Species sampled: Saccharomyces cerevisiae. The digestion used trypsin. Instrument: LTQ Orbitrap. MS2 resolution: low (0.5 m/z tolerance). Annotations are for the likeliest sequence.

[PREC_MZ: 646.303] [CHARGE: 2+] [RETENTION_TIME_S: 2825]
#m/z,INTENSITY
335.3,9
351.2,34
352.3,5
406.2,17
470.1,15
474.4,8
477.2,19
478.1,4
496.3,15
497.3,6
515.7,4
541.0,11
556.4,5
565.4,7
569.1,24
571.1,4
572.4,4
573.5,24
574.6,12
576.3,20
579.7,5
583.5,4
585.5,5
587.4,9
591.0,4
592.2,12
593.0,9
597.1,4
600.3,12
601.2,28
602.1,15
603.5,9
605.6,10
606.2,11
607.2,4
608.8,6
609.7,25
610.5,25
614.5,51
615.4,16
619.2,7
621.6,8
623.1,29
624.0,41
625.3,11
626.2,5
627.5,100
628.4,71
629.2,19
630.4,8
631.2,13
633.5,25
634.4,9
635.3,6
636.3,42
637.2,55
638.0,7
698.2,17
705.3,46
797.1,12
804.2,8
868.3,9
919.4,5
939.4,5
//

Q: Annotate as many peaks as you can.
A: 335.3: y3 +TSK; 406.2: y4 +A; 477.2: y5 +A; 576.3: y6 +V; 705.3: y7 +E; 919.4: y9 +DV; 587.4: b5; 470.1: b4-H2O; 569.1: b5-H2O; 868.3: b8-H2O; 939.4: b9-H2O; 637.2: precursor-H2O^2; 478.1: y5 iso1

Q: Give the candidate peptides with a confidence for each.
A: {"ENEDVEVAATSK": "99%"}

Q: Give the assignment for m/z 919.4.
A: For m/z 919.4, the assignment is y9: the last 9 residues (DVEVAATSK), charge 1+.

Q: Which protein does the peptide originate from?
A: Uncharacterized protein YFR016C (YFR016C, P43597), residues 900 to 911.

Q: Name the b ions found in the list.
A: b5.